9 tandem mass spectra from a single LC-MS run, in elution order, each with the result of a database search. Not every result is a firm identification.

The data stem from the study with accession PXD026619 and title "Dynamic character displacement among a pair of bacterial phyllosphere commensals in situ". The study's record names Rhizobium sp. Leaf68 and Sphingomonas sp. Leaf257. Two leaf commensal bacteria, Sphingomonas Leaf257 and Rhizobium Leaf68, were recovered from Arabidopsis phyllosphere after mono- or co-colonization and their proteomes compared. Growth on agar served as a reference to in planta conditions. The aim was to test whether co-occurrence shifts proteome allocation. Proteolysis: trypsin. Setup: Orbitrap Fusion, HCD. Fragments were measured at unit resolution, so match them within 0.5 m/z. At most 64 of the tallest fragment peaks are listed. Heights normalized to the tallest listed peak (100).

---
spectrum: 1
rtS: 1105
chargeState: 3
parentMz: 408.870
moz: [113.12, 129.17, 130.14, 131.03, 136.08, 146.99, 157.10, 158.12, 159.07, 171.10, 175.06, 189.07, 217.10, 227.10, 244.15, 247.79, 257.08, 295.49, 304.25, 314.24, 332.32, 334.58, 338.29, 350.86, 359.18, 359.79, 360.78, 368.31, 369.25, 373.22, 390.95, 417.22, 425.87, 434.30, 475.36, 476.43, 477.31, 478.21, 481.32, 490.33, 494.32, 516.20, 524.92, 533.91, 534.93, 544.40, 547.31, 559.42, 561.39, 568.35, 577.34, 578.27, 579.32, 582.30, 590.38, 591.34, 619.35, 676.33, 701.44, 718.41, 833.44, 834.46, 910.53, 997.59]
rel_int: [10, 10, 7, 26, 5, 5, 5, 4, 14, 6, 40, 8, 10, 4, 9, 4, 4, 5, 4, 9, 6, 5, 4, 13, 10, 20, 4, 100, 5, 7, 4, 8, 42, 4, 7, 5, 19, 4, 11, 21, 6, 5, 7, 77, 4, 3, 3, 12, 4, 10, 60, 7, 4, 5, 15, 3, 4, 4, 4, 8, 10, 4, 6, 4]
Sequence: ASSEDQLYRR [probable, 95%]
Monoisotopic mass: 1223.5895 Da; Stretches of unproven order: S3-E4, Q6-L7, Y8-R9
Interpreted peaks: 131.03 -> a2 | 136.08 -> imm. Y | 159.07 -> b2 | 175.06 -> y1 | 314.24 -> y2-NH3 | 368.31 -> y5++ | 417.22 -> y6-NH3++ or y6-H2O++ | 425.87 -> y6++ | 477.31 -> y3-NH3 | 478.21 -> y3-NH3 iso1 | 481.32 -> y7-H2O++ | 490.33 -> y7++ or b5 | 494.32 -> y3 | 533.91 -> y8++ | 568.35 -> y9-H2O++ | 577.34 -> y9++ | 590.38 -> y4-NH3 | 591.34 -> y4-NH3 iso1 | 833.44 -> y6-NH3 | 834.46 -> y6-NH3 iso1

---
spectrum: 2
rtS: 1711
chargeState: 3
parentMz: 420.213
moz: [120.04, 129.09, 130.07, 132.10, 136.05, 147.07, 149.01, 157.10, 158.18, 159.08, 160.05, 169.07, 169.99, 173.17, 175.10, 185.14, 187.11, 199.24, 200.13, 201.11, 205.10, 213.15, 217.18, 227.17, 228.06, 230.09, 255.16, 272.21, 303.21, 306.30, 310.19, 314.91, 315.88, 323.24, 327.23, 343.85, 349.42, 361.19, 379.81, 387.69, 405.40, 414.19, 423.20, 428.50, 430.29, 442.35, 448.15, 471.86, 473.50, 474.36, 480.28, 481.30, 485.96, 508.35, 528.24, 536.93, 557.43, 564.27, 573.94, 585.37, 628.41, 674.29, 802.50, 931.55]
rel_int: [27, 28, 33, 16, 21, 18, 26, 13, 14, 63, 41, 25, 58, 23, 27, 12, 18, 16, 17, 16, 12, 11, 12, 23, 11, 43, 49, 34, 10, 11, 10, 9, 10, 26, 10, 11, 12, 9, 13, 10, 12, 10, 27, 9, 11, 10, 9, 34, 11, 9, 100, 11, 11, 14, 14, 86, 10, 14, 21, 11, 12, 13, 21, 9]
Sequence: no reliable match

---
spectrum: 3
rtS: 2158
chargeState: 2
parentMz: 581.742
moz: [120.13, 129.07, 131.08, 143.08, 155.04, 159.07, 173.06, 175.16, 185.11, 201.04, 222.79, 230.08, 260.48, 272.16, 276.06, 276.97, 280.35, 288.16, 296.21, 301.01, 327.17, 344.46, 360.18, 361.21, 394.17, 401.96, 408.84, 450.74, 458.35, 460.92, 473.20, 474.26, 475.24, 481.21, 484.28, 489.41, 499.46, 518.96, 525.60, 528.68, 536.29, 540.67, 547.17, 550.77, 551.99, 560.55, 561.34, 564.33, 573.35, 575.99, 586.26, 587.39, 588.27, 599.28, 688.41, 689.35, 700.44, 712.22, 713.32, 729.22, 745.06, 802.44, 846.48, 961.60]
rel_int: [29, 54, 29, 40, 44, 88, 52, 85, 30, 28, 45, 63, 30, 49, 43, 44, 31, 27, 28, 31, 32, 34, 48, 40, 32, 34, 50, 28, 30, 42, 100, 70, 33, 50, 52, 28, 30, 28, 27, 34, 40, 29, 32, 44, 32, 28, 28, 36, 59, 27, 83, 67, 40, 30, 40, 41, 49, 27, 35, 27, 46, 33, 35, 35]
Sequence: not identified

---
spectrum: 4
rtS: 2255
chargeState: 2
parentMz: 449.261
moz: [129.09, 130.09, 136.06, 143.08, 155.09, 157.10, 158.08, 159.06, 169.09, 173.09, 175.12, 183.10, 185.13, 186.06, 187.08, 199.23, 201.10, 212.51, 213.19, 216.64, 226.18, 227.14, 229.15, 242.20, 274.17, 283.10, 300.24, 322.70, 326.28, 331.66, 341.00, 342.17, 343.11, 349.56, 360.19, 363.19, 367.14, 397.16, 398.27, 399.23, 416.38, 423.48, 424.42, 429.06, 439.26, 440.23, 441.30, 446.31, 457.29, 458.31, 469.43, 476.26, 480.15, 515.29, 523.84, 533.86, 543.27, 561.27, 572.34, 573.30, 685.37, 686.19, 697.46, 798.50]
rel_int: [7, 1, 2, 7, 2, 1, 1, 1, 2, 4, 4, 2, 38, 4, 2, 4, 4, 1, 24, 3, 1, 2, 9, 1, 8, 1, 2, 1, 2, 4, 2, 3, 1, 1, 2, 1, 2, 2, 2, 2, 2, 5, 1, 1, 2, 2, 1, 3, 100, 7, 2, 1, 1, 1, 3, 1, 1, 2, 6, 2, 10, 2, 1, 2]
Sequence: VLLDPGAGR [probable, 90%]
Monoisotopic mass: 896.5080 Da; Stretches of unproven order: V1-L2, G6-G8
Interpreted peaks: 175.12 -> y1 | 185.13 -> a2 | 213.19 -> b2 | 229.15 -> y5++ | 342.17 -> y4-H2O | 360.19 -> y4 | 457.29 -> y5 | 458.31 -> y5 iso1 | 572.34 -> y6 | 573.30 -> y6 iso1 | 685.37 -> y7 | 686.19 -> y7 iso1

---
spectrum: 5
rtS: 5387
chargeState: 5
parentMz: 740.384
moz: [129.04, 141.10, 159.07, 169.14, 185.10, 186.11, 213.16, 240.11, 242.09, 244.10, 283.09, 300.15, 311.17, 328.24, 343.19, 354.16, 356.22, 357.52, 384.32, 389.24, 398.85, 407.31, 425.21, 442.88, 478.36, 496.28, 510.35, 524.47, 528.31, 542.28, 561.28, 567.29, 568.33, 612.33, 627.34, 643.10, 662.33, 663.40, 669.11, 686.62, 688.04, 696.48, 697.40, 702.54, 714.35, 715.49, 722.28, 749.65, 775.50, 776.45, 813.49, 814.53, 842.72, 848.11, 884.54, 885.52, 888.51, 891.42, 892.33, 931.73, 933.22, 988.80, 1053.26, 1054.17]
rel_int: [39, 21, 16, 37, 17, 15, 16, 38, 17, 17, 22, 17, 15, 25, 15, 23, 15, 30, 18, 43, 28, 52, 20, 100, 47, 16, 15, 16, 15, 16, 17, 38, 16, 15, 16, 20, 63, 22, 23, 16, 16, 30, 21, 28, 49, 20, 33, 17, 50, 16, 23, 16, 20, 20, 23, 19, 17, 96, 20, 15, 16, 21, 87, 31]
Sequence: none found

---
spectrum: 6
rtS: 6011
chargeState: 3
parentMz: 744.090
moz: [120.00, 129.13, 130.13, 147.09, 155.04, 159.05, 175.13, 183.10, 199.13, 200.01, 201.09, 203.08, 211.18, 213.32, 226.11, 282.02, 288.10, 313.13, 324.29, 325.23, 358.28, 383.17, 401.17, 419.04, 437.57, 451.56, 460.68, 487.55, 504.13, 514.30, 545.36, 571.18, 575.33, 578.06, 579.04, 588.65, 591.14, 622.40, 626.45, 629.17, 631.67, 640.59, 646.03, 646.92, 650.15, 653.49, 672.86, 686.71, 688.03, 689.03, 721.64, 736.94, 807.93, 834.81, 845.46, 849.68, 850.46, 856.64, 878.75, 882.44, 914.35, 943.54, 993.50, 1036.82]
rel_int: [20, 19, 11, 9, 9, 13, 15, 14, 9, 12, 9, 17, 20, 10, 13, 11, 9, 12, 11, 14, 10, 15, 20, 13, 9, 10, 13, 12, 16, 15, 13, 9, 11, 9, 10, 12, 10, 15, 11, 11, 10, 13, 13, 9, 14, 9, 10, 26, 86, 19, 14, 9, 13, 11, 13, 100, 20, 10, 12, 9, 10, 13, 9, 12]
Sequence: none found

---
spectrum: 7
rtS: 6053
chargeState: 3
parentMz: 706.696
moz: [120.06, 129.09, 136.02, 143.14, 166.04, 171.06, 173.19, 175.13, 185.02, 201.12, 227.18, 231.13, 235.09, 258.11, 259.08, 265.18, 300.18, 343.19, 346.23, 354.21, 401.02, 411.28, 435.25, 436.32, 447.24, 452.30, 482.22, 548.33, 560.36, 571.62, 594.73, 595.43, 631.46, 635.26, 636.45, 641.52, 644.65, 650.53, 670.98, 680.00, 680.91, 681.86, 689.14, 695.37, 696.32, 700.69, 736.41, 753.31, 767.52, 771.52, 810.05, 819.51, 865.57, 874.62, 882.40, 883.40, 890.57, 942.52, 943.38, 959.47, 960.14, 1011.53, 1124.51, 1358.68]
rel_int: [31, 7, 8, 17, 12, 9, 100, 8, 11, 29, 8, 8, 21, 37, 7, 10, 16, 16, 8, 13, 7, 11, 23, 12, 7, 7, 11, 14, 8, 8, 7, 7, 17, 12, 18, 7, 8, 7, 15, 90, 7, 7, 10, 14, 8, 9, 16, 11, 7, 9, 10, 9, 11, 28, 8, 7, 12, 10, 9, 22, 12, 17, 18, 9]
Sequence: SLGIEFLPHLEEGNMYIR [secure, 99%]
Monoisotopic mass: 2117.0616 Da; Stretches of unproven order: S1-L2, F6-L7, G13-I17
Interpreted peaks: 120.06 -> imm. F | 136.02 -> imm. Y | 173.19 -> a2 | 175.13 -> y1 | 201.12 -> b2 | 258.11 -> b3 | 343.19 -> a4 | 482.22 -> b5-H2O | 631.46 -> y10++ | 670.98 -> y11-H2O++ | 680.00 -> y11++ | 700.69 -> parent-H2O+++ | 736.41 -> y12++ or y6-NH3 | 753.31 -> y6 | 810.05 -> y13++ | 874.62 -> y14++ | 882.40 -> y7 | 959.47 -> y16++ | 1011.53 -> y8 | 1124.51 -> y9 | 1358.68 -> y11

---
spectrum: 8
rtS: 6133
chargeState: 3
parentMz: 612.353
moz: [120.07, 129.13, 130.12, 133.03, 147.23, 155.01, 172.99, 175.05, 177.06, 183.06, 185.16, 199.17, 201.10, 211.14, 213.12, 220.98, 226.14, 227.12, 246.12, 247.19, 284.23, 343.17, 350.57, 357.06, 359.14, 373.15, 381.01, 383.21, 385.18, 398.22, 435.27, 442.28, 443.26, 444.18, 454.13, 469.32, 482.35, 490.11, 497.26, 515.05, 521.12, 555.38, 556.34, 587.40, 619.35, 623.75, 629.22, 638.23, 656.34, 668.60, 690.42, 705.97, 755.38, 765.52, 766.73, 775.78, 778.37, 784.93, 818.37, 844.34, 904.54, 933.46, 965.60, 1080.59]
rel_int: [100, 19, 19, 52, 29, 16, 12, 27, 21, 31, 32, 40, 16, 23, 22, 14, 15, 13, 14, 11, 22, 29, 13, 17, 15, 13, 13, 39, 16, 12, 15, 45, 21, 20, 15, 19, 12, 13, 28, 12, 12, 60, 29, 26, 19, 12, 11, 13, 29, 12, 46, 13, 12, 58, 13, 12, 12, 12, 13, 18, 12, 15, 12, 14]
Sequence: LLPADNVFAEPILVAPR [secure, 99%]
Monoisotopic mass: 1834.0353 Da; Stretches of unproven order: L1-F8, A9-E10, P11-I12, A15-P16
Interpreted peaks: 120.07 -> imm. F | 175.05 -> y1 | 199.17 -> a2 | 343.17 -> y3 | 383.21 -> y7++ | 442.28 -> y4 | 482.35 -> a5 | 555.38 -> y5 | 556.34 -> y5 iso1 | 765.52 -> y7 | 965.60 -> y9

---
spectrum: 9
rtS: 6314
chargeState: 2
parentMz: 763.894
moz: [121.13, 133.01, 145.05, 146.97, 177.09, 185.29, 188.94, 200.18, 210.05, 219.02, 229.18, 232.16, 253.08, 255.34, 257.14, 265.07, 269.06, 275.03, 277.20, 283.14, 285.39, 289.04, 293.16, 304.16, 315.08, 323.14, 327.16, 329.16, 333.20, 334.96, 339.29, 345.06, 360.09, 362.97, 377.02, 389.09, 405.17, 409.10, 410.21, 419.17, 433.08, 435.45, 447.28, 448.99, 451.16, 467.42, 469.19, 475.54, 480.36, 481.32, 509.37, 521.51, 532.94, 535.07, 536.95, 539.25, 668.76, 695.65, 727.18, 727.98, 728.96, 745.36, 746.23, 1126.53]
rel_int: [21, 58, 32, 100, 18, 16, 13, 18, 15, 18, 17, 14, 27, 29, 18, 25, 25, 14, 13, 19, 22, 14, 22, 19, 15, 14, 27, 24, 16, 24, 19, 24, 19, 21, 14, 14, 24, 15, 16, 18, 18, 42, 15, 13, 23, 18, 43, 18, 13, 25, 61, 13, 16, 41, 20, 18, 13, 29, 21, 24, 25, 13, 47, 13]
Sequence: no peptide assigned